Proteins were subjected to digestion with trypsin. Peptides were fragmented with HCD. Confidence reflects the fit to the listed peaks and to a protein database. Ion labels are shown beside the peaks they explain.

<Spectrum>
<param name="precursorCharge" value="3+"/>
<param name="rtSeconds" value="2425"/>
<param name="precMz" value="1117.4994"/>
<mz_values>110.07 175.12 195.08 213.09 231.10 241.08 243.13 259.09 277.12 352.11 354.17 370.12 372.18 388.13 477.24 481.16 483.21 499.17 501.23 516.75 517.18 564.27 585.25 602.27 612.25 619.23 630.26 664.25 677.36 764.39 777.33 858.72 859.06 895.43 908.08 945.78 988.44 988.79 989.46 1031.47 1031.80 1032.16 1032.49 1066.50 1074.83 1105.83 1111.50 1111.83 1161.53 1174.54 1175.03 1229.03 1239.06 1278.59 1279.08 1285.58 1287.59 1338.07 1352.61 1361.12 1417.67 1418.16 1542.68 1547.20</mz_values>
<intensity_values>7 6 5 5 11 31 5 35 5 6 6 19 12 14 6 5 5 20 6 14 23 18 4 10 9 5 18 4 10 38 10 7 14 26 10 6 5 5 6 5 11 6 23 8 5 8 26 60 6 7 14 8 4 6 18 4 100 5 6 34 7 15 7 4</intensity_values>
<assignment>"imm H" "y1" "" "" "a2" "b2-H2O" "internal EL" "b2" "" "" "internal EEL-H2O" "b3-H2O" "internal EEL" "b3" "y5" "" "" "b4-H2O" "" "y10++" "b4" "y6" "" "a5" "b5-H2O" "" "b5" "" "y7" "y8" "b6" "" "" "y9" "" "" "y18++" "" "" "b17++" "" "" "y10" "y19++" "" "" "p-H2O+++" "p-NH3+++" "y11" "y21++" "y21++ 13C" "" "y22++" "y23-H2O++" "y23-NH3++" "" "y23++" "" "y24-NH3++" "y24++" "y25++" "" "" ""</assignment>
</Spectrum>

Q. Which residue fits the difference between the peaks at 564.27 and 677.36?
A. The observed gap, 113.09, agrees with the residue mass of leucine or isoleucine (L/I), 113.08.

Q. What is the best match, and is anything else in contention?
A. EEEELFPESERPEMLSEQEHMSISGSSAR
Probability: 99%
Competing matches: -

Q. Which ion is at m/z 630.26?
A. Peak m/z 630.26 -> b5: the first 5 residues (EEEEL), charge 1+.

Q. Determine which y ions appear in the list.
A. y1, y5, y6, y7, y8, y9, y10, y11, y18, y19, y21, y22, y23, y24 and y25.

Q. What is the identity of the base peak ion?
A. Identity of m/z 1287.59: y23++ - the last 23 residues (PESERPEMLSEQEHMSISGSSAR), charge 2+.